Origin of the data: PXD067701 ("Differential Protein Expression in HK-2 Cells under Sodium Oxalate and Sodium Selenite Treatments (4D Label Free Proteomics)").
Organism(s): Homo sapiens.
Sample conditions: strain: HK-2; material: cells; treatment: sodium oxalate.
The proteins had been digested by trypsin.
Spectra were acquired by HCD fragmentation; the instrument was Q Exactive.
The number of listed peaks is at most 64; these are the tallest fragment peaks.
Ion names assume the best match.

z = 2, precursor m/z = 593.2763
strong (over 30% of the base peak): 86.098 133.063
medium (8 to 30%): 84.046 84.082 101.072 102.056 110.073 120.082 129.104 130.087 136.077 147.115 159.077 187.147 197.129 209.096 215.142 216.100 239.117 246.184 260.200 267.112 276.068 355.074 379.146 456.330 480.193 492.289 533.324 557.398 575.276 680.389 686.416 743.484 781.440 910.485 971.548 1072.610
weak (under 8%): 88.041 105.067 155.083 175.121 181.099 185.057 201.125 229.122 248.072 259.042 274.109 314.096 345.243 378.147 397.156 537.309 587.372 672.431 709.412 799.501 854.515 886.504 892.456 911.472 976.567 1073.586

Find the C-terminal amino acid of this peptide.
K, lysine.

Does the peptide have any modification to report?
The answer is yes: carbamidomethylation on C2.

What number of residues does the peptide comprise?
The peptide is 10 residues long.

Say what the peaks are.
147.115 -> y1, 129.104 -> y1-H2O, 276.068 -> b2, 120.082 -> imm F, 781.440 -> y7, 910.485 -> y8, 102.056 -> imm E, 84.082 -> imm K-NH3, 130.087 -> y1-NH3, 84.046 -> imm E-H2O, 680.389 -> y6, 533.324 -> y5, 246.184 -> y2, 248.072 -> a2, 88.041 -> a1

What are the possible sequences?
{"DC(+57.02)ETFGMVVK": 0.99}

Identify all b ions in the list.
b2.

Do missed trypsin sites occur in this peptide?
None present.

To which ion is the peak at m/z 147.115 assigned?
Ion: y1. m/z: 147.115. Corresponds to the last residue (K), charge 1+.